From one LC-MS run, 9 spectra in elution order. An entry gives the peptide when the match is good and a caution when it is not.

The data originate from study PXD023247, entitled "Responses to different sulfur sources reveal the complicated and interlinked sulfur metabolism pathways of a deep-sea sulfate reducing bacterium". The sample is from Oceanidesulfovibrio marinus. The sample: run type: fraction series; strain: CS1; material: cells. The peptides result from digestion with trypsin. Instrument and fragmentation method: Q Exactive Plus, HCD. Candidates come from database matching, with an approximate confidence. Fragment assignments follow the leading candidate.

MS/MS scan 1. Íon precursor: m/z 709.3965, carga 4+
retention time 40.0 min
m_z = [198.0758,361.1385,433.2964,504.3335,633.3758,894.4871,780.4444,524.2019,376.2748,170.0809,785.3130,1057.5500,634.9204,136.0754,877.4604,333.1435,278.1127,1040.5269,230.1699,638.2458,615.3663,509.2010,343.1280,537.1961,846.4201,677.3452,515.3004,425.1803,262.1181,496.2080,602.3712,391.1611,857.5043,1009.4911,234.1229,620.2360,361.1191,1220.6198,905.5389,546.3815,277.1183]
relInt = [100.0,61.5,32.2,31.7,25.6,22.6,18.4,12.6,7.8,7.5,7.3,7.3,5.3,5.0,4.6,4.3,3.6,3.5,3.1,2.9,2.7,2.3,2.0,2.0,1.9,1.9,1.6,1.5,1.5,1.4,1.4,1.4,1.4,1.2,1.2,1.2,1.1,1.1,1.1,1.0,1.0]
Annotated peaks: {"y1+": 376.2748, "y7++": 634.9204, "imm. Y": 136.0754, "whole tag": 230.1699, "b5+": 846.4201, "y3+": 602.3712, "b6+": 1009.4911}
Top hit: [+229.1629]-EQMVEYLN[+0.9840]GNSAPIVK[+229.1629]PEK[+229.1629]
Assignment confidence: 55%
Could also be: [+229.1629]-EQMVEYLNGN[+0.9840]SAPIVK[+229.1629]PEK[+229.1629] (prob. 10%)
Observed mass: 2833.557 Da

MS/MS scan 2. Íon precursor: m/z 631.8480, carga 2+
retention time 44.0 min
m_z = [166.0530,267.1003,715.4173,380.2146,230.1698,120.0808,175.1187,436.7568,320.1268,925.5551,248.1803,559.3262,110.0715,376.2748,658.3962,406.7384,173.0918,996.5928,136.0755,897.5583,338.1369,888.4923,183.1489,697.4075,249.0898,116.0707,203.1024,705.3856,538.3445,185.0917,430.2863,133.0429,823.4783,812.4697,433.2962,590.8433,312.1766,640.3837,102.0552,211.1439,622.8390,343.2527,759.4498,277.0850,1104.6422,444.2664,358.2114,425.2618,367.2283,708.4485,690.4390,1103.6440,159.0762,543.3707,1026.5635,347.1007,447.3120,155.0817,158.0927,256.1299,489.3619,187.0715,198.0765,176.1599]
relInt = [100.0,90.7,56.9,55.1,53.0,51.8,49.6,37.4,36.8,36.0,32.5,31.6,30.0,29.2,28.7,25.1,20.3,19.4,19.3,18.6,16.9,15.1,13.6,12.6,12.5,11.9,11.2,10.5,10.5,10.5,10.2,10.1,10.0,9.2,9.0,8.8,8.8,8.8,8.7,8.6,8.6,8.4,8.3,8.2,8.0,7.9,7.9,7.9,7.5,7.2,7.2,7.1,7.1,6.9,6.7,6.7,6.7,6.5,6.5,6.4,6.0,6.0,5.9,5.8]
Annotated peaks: {"y1+": 166.0530, "y2+": 267.1003, "b5+": 715.4173, "whole tag": 230.1698, "y3-H2O+": 320.1268, "b7+": 925.5551, "b3+": 559.3262, "b4+": 658.3962, "b8+": 996.5928, "a7+": 897.5583, "y3+": 338.1369, "b5-H2O+": 697.4075, "y2-H2O+": 249.0898, "y2-CH4SO+": 203.1024, "b2+": 430.2863, "b6+": 812.4697, "b4-H2O+": 640.3837, "imm. E": 102.0552, "parent-H2O++": 622.8390}
Top hit: [+229.1629]-SIEVGPLATM[+15.9949]
Assignment confidence: 99%
Modified residues: a TMT 6/10/11-plex tag on the N-terminus and oxidation on M10 | Observed mass: 1261.681 Da

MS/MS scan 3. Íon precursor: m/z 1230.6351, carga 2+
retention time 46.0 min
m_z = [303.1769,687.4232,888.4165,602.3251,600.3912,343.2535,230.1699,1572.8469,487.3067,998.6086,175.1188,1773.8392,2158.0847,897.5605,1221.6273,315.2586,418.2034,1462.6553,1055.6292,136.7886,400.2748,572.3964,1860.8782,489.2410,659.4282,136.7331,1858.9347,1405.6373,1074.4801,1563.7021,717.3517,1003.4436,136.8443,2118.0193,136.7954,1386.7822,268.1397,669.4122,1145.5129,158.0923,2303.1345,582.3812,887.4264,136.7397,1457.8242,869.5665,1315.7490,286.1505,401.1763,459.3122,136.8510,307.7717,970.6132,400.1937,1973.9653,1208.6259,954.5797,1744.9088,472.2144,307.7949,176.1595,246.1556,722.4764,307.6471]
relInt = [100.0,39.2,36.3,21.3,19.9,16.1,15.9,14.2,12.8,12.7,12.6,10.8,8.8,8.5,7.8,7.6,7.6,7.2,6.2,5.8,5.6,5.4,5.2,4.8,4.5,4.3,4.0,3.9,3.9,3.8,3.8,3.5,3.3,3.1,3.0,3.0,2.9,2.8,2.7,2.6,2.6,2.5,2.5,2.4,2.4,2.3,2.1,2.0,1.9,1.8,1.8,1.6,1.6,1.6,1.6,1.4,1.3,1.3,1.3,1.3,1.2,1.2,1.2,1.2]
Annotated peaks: {"y3+": 303.1769, "b5+": 687.4232, "y9+": 888.4165, "y6+": 602.3251, "b4+": 600.3912, "b1+": 343.2535, "whole tag": 230.1699, "b14+": 1572.8469, "b3+": 487.3067, "b8+": 998.6086, "y1+": 175.1188, "y18+": 1773.8392, "b20+": 2158.0847, "b7+": 897.5605, "parent-H2O++": 1221.6273, "a1+": 315.2586, "y4+": 418.2034, "y15+": 1462.6553, "b9+": 1055.6292, "b2+": 400.2748, "a4+": 572.3964, "y19+": 1860.8782, "y5+": 489.2410, "a5+": 659.4282, "b17+": 1858.9347, "y14+": 1405.6373, "y11+": 1074.4801, "y16+": 1563.7021, "y7+": 717.3517, "y10+": 1003.4436, "y22+": 2118.0193, "b12+": 1386.7822, "b5-H2O+": 669.4122, "y12+": 1145.5129, "y1-NH3+": 158.0923, "b4-H2O+": 582.3812, "y18++": 887.4264, "b13+": 1457.8242, "a7+": 869.5665, "b11+": 1315.7490, "y3-NH3+": 286.1505, "y4-NH3+": 401.1763, "a3+": 459.3122, "a8+": 970.6132, "y4-H2O+": 400.1937, "y20+": 1973.9653, "y5-NH3+": 472.2144, "y2+": 246.1556}
Top hit: [+229.1629]-IGSLSPLTGPYAADGNDIAN[+0.9840]GAR
Assignment confidence: 99%
Modified residues: a TMT 6/10/11-plex tag on the N-terminus and deamidation on N20 | Observed mass: 2459.256 Da

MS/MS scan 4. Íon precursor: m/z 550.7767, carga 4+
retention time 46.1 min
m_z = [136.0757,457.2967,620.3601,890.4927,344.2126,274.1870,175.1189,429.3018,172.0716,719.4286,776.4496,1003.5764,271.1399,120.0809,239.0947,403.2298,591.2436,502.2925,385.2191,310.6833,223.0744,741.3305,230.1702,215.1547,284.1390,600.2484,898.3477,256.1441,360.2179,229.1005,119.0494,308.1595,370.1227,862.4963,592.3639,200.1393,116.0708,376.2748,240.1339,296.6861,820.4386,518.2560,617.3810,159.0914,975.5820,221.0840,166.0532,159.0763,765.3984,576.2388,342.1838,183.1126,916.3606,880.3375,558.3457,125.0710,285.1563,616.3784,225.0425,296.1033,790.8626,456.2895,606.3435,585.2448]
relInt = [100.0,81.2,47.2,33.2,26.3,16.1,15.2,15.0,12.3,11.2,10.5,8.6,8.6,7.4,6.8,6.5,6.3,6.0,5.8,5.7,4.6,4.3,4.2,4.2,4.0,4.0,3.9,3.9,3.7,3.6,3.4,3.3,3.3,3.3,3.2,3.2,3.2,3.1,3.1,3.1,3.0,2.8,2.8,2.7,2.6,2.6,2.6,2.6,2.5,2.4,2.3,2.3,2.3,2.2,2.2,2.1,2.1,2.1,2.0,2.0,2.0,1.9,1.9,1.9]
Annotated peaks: {"imm. Y": 136.0757, "b2+": 457.2967, "b3+": 620.3601, "b6+": 890.4927, "b1+": 344.2126, "y2+": 274.1870, "y1+": 175.1189, "a2+": 429.3018, "internal GN": 172.0716, "b4+": 719.4286, "b5+": 776.4496, "b7+": 1003.5764, "internal VGN": 271.1399, "y3+": 403.2298, "y3-H2O+": 385.2191, "y13++": 741.3305, "whole tag": 230.1702, "internal PW": 284.1390, "internal PW-CO": 256.1441, "a6+": 862.4963, "a3+": 592.3639, "y4+": 518.2560, "imm. W": 159.0914, "a7+": 975.5820, "internal SA": 159.0763, "internal GNL": 285.1563, "y14++": 790.8626}
Top hit: [+229.1629]-NIYVGNLPWSASEDEVR and a sodium ion in place of a proton (+21.982 Da), position not fixed by the fragments
Assignment confidence: 90%
Observed mass: 2199.078 Da

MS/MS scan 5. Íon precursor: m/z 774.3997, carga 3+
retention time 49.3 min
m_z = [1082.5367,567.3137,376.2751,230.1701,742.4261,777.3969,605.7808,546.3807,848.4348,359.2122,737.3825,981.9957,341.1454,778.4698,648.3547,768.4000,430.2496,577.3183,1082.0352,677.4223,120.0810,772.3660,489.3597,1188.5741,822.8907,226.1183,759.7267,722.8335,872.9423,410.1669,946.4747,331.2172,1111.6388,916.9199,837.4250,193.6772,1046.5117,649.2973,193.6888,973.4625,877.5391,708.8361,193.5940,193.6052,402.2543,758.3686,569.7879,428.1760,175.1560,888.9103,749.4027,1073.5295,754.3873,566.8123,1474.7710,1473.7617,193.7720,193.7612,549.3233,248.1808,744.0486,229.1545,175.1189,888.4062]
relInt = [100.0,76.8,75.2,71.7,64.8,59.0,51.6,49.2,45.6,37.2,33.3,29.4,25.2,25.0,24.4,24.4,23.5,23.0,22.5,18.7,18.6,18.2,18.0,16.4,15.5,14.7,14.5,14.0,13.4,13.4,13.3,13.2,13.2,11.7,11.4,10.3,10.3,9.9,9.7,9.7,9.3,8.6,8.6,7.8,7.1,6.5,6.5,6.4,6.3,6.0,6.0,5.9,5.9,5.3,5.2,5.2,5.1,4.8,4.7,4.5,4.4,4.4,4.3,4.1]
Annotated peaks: {"y1+": 376.2751, "whole tag": 230.1701, "b5+": 777.3969, "y3+": 546.3807, "b6+": 848.4348, "b1+": 359.2122, "y11++": 737.3825, "y16++": 981.9957, "y5+": 778.4698, "b4+": 648.3547, "parent-H2O+++": 768.4000, "b2+": 430.2496, "b3+": 577.3183, "y4+": 677.4223, "imm. F": 120.0810, "y2+": 489.3597, "internal PQ": 226.1183, "y14++": 872.9423, "y15++": 946.4747, "a1+": 331.2172, "y8+": 1111.6388, "y13++": 837.4250, "y6+": 877.5391, "a2+": 402.2543, "a5+": 749.4027, "y11+ M+1": 1474.7710, "y11+": 1473.7617, "a3+": 549.3233}
Top hit: [+229.1629]-EAFAEAPQDSFVTMGIK[+229.1629], carrying a sodium ion in place of a proton (+21.982 Da) at an undetermined site
Assignment confidence: 90%
Observed mass: 2320.177 Da

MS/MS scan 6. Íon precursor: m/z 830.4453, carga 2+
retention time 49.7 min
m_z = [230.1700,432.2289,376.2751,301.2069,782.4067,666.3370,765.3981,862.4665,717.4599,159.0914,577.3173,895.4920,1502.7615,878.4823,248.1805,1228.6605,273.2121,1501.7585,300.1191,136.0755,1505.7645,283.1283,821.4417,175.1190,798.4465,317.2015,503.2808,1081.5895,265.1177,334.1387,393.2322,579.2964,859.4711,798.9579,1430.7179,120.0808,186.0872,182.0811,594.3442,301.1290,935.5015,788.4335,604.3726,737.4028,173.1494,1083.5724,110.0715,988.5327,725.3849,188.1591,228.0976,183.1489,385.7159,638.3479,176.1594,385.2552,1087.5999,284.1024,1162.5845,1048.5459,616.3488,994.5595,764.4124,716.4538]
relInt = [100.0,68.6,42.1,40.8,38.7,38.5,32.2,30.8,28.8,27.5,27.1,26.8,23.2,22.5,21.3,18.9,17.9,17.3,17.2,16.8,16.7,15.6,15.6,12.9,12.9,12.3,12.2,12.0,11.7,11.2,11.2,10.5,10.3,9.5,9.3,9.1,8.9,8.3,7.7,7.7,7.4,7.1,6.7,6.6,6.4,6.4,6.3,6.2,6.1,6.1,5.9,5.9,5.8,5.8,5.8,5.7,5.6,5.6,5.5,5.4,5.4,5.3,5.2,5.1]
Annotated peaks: {"whole tag": 230.1700, "b2+": 432.2289, "y1+": 376.2751, "y4+": 782.4067, "b5+": 765.3981, "imm. W": 159.0914, "y2-NH3+": 577.3173, "y5+": 895.4920, "b6+": 878.4823, "y8+": 1228.6605, "parent-H2O++": 821.4417, "b1+": 317.2015, "y7+": 1081.5895, "b3+": 579.2964, "imm. F": 120.0808, "y2+": 594.3442, "b7+": 935.5015, "a5+": 737.4028, "y3+": 725.3849, "y6+": 994.5595}
Top hit: [+229.1629]-SDFSVIGMW[+31.9898]K[+229.1629]
Assignment confidence: 90%
Modified residues: a TMT 6/10/11-plex tag on the N-terminus, dioxidation on W9 and a TMT 6/10/11-plex tag on K10 | Observed mass: 1658.876 Da

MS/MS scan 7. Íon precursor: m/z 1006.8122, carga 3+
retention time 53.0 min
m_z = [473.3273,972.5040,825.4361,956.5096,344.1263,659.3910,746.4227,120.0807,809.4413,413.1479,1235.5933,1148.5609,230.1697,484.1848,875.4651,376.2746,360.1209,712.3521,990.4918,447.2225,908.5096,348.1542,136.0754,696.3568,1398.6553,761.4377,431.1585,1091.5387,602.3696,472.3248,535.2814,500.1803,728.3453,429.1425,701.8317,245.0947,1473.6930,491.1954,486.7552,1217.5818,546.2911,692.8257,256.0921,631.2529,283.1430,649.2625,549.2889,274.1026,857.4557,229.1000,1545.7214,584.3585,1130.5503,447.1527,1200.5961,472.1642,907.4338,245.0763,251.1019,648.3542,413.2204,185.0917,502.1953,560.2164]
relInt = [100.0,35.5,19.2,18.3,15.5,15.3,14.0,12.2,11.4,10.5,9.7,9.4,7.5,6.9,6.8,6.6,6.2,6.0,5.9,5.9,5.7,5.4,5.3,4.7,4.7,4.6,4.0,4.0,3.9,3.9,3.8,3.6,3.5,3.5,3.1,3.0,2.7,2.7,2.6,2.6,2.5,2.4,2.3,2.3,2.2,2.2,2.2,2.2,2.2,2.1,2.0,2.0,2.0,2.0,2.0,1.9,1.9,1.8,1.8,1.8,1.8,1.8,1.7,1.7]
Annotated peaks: {"y2+": 473.3273, "b6+": 972.5040, "b5+": 825.4361, "internal PMD": 344.1263, "y4+": 659.3910, "y5+": 746.4227, "imm. F": 120.0807, "y10+": 1235.5933, "y9+": 1148.5609, "whole tag": 230.1697, "y6+": 875.4651, "y1+": 376.2746, "b4+": 712.3521, "y7+": 990.4918, "b6-CH4SO+": 908.5096, "imm. Y": 136.0754, "y11+": 1398.6553, "b5-CH4SO+": 761.4377, "internal PMDS": 431.1585, "y8+": 1091.5387, "y3+": 602.3696, "b11+": 1473.6930, "internal FPMD": 491.1954, "y10-H2O+": 1217.5818, "internal DSA-H2O": 256.0921, "internal PMDSAF": 649.2625, "b3+": 549.2889, "internal DSA": 274.1026, "y6-H2O+": 857.4557, "internal PM": 229.1000, "y12+": 1545.7214, "y3-H2O+": 584.3585, "y9-H2O+": 1130.5503, "b8+": 1200.5961, "internal DE": 245.0763, "internal YS": 251.1019, "b4-CH4SO+": 648.3542, "internal PMDSA": 502.1953}
Top hit: [+229.1629]-M[+15.9949]ATYIFPMDSAFYSGTDESGEPK[+229.1629]
Assignment confidence: 99%
Modified residues: a TMT 6/10/11-plex tag on the N-terminus, oxidation on M1 and a TMT 6/10/11-plex tag on K23 | Observed mass: 3017.415 Da

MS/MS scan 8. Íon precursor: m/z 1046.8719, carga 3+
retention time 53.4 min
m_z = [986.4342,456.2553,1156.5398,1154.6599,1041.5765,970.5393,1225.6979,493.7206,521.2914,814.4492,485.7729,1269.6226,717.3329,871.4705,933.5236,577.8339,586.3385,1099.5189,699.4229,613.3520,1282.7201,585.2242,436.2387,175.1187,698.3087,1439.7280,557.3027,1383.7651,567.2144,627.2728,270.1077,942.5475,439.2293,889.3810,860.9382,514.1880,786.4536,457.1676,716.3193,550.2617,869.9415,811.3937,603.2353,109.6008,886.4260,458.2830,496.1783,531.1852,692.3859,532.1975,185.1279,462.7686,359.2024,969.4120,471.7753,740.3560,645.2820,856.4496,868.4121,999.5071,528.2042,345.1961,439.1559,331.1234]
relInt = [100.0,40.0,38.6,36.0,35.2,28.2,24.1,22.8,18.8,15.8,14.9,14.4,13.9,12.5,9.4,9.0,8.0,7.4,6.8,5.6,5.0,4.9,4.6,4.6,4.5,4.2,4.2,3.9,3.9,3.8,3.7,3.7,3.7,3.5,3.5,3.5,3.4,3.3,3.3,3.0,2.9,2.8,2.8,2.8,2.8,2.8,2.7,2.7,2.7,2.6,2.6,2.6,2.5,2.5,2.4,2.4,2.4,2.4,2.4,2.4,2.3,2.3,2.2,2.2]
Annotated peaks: {"y9+": 986.4342, "y4+": 456.2553, "y11+": 1156.5398, "b9+": 1154.6599, "b8+": 1041.5765, "b7+": 970.5393, "b10+": 1225.6979, "y9++": 493.7206, "b5+": 814.4492, "y12+": 1269.6226, "y6+": 717.3329, "b6+": 871.4705, "b3+": 586.3385, "y10+": 1099.5189, "b4+": 699.4229, "b11+": 1282.7201, "y1+": 175.1187, "y14+": 1439.7280, "y5+": 557.3027, "b12+": 1383.7651, "internal PGD": 270.1077, "a7+": 942.5475, "y4-NH3+": 439.2293, "y8+": 889.3810, "a5+": 786.4536, "y10++": 550.2617, "b2+": 458.2830, "internal PGDC[+57.0215]T": 531.1852, "internal AI": 185.1279, "y3+": 359.2024, "y9-NH3+": 969.4120, "b1+": 345.1961, "internal GTGN[+0.9840]": 331.1234}
Top hit: [+229.1629]-DLQLDGVAIAGTGN[+0.9840]GSGLLGLPGDC[+57.0215]TPPSR
Assignment confidence: 90%
Modified residues: a TMT 6/10/11-plex tag on the N-terminus, deamidation on N14 and carbamidomethylation on C25 | Observed mass: 3137.594 Da

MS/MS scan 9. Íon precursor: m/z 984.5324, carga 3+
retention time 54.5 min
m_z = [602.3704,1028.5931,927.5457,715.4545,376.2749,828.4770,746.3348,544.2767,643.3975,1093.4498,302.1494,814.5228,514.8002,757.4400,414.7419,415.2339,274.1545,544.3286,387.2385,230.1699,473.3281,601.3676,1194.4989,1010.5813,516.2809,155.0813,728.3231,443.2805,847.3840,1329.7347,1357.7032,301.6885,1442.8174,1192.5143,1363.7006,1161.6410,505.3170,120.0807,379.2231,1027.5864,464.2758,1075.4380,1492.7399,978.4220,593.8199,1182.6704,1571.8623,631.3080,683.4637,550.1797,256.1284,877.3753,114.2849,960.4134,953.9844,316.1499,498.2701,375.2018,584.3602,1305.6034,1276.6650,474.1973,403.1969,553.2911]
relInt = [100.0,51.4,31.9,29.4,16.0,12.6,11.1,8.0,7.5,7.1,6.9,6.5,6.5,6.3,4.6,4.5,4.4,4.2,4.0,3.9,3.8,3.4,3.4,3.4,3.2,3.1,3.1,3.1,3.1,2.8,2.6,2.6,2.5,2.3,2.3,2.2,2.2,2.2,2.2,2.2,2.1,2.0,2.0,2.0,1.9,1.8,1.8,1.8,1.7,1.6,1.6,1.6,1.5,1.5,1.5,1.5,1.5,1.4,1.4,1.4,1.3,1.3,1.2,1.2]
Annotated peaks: {"y3+": 602.3704, "b8+": 1028.5931, "b7+": 927.5457, "y4+": 715.4545, "y1+": 376.2749, "b6+": 828.4770, "internal PGFIE": 544.2767, "b4+": 643.3975, "internal PGF": 302.1494, "y5+": 814.5228, "b5+": 757.4400, "internal PGFI": 415.2339, "b3+": 544.3286, "whole tag": 230.1699, "b8-H2O+": 1010.5813, "internal PG": 155.0813, "b2+": 443.2805, "b11+": 1329.7347, "y3++": 301.6885, "b12+": 1442.8174, "y2+": 505.3170, "imm. F": 120.0807, "b10+": 1182.6704, "b13+": 1571.8623, "internal PGFIES": 631.3080, "internal TPG": 256.1284, "internal TDV": 316.1499, "y3-H2O+": 584.3602, "internal TPGF": 403.1969}
Top hit: [+229.1629]-NVTVNAVTPGFIESDM[+15.9949]TDVLPEK[+229.1629] isolated at M+1
Assignment confidence: 80%
Could also be: [+229.1629]-NVTVNAVTP[+15.9949]GFIESDMTDVLPEK[+229.1629] isolated at M+1 (prob. 5%)
The peaks do not settle the modification site.
Observed mass: 2950.575 Da (M+1 peak)